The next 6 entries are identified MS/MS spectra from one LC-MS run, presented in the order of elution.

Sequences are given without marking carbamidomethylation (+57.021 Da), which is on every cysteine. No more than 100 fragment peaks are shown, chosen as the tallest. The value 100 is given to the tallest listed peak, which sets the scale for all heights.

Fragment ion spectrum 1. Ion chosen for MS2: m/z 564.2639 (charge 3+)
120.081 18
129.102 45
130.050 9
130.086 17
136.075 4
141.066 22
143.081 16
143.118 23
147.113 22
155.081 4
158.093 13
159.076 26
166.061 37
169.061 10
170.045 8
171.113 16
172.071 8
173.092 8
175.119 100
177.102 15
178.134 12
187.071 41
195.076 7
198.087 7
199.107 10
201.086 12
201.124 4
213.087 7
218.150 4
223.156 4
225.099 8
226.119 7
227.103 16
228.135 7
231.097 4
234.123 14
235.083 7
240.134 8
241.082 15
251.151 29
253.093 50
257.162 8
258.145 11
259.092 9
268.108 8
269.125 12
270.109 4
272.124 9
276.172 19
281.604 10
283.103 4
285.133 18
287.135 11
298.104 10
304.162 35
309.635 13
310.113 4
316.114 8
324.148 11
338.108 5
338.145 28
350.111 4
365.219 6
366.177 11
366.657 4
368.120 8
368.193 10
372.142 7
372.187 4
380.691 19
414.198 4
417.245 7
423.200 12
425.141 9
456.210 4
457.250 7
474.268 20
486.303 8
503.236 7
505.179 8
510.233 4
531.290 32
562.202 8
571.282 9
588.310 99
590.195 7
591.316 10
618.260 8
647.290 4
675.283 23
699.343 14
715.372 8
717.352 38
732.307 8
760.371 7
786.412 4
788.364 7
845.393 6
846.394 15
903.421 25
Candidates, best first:
1. IHDHDGLGEEGGGIER, 99%
Ions assigned:
internal GL-CO: 143.118
y1-NH3: 158.093
internal GE-CO: 159.076
internal GE-H2O: 169.061
internal GL: 171.113
internal GGG: 172.071
y1: 175.119
internal GE: 187.071
a2: 223.156
internal HD-CO: 225.099
internal GLG: 228.135
internal EE-CO: 231.097
internal EE-H2O: 241.082
b2: 251.151
internal HD: 253.093
internal EE: 259.092
y2-NH3: 287.135
internal GEE-H2O: 298.104
y2: 304.162
b5 2+: 309.635
internal HDG: 310.113
internal GEE: 316.114
b6 2+: 338.145
b3: 366.177
internal DHD: 368.120
b8-H2O 2+: 414.198
y3: 417.245
b8 2+: 423.200
internal DHDG: 425.141
y4: 474.268
b4: 503.236
internal HDHD: 505.179
y5: 531.290
y6-NH3: 571.282
y6: 588.310
b5: 618.260
a6: 647.290
b6: 675.283
y7-H2O: 699.343
y7: 717.352
a7: 760.371
b7: 788.364
b8: 845.393
y8: 846.394
y9: 903.421

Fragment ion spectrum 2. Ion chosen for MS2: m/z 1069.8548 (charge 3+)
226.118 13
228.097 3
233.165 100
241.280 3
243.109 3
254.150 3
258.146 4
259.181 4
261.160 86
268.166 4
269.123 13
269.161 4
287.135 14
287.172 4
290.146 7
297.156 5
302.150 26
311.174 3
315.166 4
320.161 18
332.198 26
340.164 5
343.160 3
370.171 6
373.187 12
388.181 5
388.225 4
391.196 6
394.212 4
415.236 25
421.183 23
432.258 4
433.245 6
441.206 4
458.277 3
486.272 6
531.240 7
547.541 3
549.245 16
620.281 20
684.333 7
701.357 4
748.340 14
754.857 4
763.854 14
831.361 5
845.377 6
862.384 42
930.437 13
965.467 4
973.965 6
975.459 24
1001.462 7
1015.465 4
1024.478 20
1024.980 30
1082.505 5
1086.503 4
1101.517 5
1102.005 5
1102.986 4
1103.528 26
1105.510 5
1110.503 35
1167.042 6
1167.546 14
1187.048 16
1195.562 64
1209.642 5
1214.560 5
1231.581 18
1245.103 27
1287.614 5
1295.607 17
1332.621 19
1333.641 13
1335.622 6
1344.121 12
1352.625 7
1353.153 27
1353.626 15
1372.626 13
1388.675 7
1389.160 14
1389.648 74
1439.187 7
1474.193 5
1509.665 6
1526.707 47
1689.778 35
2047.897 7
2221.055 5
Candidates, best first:
1. LFATANTVGLGDTSGLYHGTQQINQAQMDR, 99%
Ions assigned:
a2: 233.165
internal NQ: 243.109
internal TVG: 258.146
b2: 261.160
internal TAN-H2O: 269.123
internal TAN: 287.135
y2: 290.146
internal NTV-H2O: 297.156
internal FAT-H2O: 302.150
internal NTV: 315.166
internal FAT: 320.161
b3: 332.198
internal GLGD: 343.160
internal TANT: 388.181
internal FATA: 391.196
b4-H2O: 415.236
y3: 421.183
b4: 433.245
b5-H2O: 486.272
y4-H2O: 531.240
y4: 549.245
y5: 620.281
b7-H2O: 701.357
y6: 748.340
y13-H2O 2+: 754.857
y13 2+: 763.854
y14 2+: 845.377
y7: 862.384
y16 2+: 930.437
y17 2+: 973.965
y8: 975.459
y18-H2O 2+: 1015.465
y18 2+: 1024.478
y18 2+ 13C: 1024.980
y9-NH3: 1086.503
y20-H2O 2+: 1101.517
y20-NH3 2+: 1102.005
y9: 1103.528
y20 2+: 1110.503
y21 2+: 1167.042
y21 2+ 13C: 1167.546
y22-NH3 2+: 1187.048
y22 2+: 1195.562
y10-NH3: 1214.560
y10: 1231.581
y23 2+: 1245.103
y24 2+: 1295.607
y11: 1332.621
y25-NH3 2+: 1344.121
y25 2+: 1352.625
y12-NH3: 1372.626
b15-NH3: 1388.675
y12: 1389.648
y28 2+: 1474.193
y13-NH3: 1509.665
y13: 1526.707
y14: 1689.778

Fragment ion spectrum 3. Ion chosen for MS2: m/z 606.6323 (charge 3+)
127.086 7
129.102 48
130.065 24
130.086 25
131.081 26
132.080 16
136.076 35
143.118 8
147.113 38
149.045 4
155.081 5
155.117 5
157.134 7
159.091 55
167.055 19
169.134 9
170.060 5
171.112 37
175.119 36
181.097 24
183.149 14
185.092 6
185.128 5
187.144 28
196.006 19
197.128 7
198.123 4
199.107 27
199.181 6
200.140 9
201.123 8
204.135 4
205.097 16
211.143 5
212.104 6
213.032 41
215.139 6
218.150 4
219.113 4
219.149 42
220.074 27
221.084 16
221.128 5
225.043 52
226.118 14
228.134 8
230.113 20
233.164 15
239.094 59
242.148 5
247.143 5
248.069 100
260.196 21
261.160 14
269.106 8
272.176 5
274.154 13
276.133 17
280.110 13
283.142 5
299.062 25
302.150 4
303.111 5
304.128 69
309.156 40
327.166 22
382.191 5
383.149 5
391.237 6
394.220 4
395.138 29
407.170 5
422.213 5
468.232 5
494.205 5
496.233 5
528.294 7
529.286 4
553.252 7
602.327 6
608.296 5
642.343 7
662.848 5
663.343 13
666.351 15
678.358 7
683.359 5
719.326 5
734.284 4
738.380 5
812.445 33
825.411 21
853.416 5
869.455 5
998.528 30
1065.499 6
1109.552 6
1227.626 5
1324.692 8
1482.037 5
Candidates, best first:
1. SCFVPTQWGLNHMLK, 99%
Ions assigned:
y1-H2O: 129.102
y1-NH3: 130.086
y1: 147.113
Imm-W: 159.091
a2: 220.074
b2: 248.069
y2: 260.196
internal PTQ-H2O: 309.156
internal PTQ: 327.166
internal HML: 382.191
internal NHM: 383.149
y3: 391.237
b3: 395.138
internal GLNH: 422.213
b4: 494.205
internal LNHM: 496.233
y4: 528.294
y5: 642.343
y11 2+: 662.848
y7: 812.445
y8: 998.528
y9-NH3: 1109.552
y10: 1227.626
y11: 1324.692

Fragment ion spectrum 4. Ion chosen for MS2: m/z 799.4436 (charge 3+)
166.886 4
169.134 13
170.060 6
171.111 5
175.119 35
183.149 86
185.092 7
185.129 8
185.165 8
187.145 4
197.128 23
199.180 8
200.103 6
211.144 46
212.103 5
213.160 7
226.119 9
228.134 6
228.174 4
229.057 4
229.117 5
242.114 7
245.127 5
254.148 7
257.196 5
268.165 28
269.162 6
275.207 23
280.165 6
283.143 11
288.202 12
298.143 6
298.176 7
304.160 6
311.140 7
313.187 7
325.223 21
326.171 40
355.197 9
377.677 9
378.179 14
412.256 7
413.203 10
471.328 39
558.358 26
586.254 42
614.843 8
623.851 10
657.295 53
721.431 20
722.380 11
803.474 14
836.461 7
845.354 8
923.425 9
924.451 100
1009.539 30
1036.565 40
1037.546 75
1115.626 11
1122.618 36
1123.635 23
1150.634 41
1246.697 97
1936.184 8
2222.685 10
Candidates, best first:
1. NRAEDAPIGLIPIDSLYSPVKK, 99%
Ions assigned:
internal PV-CO: 169.134
internal IG: 171.111
internal PI-CO: 183.149
internal SP: 185.092
internal PV: 197.128
internal PI: 211.144
internal ID: 229.117
y2-H2O: 257.196
internal PIG: 268.165
y2: 275.207
internal PVK: 325.223
internal PID: 326.171
b7 2+: 377.677
internal SPVK: 412.256
internal PIDS: 413.203
y4: 471.328
y5: 558.358
b5: 586.254
y11-H2O 2+: 614.843
y11 2+: 623.851
b6: 657.295
y6: 721.431
b9: 924.451
a10: 1009.539
y9: 1036.565
b10: 1037.546
a11: 1122.618
b11: 1150.634
y11: 1246.697

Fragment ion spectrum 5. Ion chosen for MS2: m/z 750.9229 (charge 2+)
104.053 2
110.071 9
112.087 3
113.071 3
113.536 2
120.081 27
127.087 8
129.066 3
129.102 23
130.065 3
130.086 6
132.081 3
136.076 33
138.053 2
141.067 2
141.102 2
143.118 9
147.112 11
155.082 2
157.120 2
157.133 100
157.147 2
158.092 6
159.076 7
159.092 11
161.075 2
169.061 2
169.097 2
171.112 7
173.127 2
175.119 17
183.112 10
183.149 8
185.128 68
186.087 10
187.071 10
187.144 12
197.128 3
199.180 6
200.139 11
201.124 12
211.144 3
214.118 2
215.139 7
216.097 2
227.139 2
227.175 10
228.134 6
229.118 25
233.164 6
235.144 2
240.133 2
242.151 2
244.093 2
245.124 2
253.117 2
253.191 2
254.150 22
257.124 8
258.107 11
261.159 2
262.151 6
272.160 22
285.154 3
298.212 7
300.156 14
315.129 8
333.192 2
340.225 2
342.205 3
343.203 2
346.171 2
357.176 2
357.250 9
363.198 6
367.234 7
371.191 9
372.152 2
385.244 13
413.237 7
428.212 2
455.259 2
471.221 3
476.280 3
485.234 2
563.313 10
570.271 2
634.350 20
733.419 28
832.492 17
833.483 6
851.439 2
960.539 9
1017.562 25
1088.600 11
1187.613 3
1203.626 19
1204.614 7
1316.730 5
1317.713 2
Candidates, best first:
1. AIIDAGQVVASLTSR, 99%
Ions assigned:
Imm-R-NH3: 112.087
internal AG: 129.066
internal AS-H2O: 141.067
internal VA-CO: 143.118
a2: 157.133
y1-NH3: 158.092
internal AS: 159.076
internal VA: 171.112
internal SL-CO: 173.127
y1: 175.119
internal SL-H2O: 183.112
b2: 185.128
internal GQ: 186.087
internal DA: 187.071
internal LT-CO: 187.144
internal LT-H2O: 197.128
internal II-CO: 199.180
internal QV-CO: 200.139
internal SL: 201.124
internal LT: 215.139
internal II: 227.175
internal QV: 228.134
internal ID: 229.118
internal DAG: 244.093
y2-NH3: 245.124
internal ASL-H2O: 254.150
internal AGQ: 257.124
y2: 262.151
internal ASL: 272.160
internal GQV: 285.154
b3: 298.212
internal IDA: 300.156
y3-NH3: 346.171
internal IDAG: 357.176
y3: 363.198
internal DAGQ: 372.152
a4: 385.244
b4: 413.237
y4: 476.280
y5: 563.313
y6: 634.350
y7: 733.419
y8: 832.492
y9: 960.539
y10: 1017.562
y11: 1088.600
y12: 1203.626
y13: 1316.730

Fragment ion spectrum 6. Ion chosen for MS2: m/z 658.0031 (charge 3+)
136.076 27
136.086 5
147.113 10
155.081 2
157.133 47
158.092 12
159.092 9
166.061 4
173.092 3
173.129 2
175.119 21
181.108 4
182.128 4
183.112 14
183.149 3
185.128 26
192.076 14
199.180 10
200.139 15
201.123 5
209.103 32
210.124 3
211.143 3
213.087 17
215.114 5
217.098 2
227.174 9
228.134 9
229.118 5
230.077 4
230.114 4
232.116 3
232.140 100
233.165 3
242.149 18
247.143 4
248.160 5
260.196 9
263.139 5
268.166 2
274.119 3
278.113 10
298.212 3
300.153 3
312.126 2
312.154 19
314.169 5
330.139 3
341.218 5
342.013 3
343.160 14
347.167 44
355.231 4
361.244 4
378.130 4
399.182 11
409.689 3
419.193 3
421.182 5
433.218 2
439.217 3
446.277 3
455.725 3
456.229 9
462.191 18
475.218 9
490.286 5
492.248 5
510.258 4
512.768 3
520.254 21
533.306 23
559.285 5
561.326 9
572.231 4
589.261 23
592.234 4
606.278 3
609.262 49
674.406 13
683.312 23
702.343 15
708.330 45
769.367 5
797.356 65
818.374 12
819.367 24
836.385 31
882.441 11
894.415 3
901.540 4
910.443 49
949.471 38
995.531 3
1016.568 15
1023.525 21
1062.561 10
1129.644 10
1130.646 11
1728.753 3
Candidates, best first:
1. AHPDVYNILLQVFDDGR, 99%
Ions assigned:
Imm-Y: 136.076
y1-NH3: 158.092
y1: 175.119
a2: 181.108
internal IL-CO: 199.180
internal NI-CO: 200.139
b2: 209.103
internal PD: 213.087
y2-NH3: 215.114
internal IL: 227.174
internal NI: 228.134
y2: 232.140
internal LQ: 242.149
internal VF: 247.143
internal VY: 263.139
internal YN: 278.113
internal PDV: 312.154
y3-NH3: 330.139
internal NIL: 341.218
y3: 347.167
internal LLQ: 355.231
internal FDD: 378.130
b7 2+: 399.182
y7-H2O 2+: 409.689
b4: 421.182
b8 2+: 455.725
y4: 462.191
internal PDVY: 475.218
b5: 520.254
internal PDVYN: 589.261
y5-NH3: 592.234
y5: 609.262
b6: 683.312
internal PDVYNI: 702.343
y6: 708.330
b7: 797.356
y7-H2O: 818.374
y7-NH3: 819.367
y7: 836.385
a8: 882.441
b8: 910.443
y8: 949.471
a9: 995.531
b9: 1023.525
y9: 1062.561

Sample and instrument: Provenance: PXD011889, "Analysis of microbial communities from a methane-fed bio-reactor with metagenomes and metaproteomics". Microbial communities from a methane-fed bioreactor using selenate as the electron acceptor were studied to link community members to methane oxidation and selenate reduction. Metagenomes from biological replicates served as the protein database for metaproteomic detection of expressed proteins. Conditions of this sample: organism: bioreactor microbial community (Methylocystis, Pseudoxanthomonas, Meiothermus); treatment: methane with selenate as electron acceptor. For digestion, trypsin was used. How were the spectra acquired? On Q Exactive Plus, using HCD.